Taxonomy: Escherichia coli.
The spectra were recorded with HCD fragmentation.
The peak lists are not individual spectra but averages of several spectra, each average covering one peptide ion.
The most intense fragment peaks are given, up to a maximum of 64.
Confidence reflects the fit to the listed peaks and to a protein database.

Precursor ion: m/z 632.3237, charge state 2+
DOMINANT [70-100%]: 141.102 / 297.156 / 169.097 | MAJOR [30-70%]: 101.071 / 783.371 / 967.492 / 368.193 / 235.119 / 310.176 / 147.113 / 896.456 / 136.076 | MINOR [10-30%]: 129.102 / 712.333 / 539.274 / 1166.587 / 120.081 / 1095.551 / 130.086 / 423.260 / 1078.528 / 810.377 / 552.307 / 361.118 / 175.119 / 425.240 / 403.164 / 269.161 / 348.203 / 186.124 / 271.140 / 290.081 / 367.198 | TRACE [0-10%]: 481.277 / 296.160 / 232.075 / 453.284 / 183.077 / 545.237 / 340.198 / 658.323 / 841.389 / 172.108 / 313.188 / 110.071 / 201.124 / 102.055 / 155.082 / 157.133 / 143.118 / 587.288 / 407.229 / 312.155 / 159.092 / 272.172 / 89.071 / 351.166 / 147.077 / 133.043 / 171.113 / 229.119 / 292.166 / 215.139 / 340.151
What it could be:
* PAQALAC[+57.0215]ELYK | 99%
Modifications: carbamidomethylation on C7
Molecular formula: C56H90N14O17S
Calculated mass: 1262.6329 Da
Cleavages seen: 8 of 10
Protein: Tryptophanase (tnaA, P0A853)
Protein's organism: Escherichia coli
Annotation: 147.113: y1, 310.176: y2, 423.260: y3, 783.371: y6, 896.456: y7, 967.492: y8, 1095.551: y9, 1166.587: y10, 169.097: b2, 297.156: b3, 368.193: b4, 481.277: b5, 841.389: b8, 129.102: y1-H2O, 130.086: y1-NH3, 292.166: y2-H2O, 1078.528: y9-NH3, 539.274: y9-H2O++, 351.166: b4-NH3, 141.102: a2, 269.161: a3, 340.198: a4, 453.284: a5, 232.075: AC[+57.0215] internal, 271.140: AQA internal, 290.081: C[+57.0215]E internal, 313.188: QAL internal, 361.118: AC[+57.0215]E internal, 403.164: C[+57.0215]EL internal, 101.071: imm Q, 102.055: imm E, 133.043: imm C(cam), 136.076: imm Y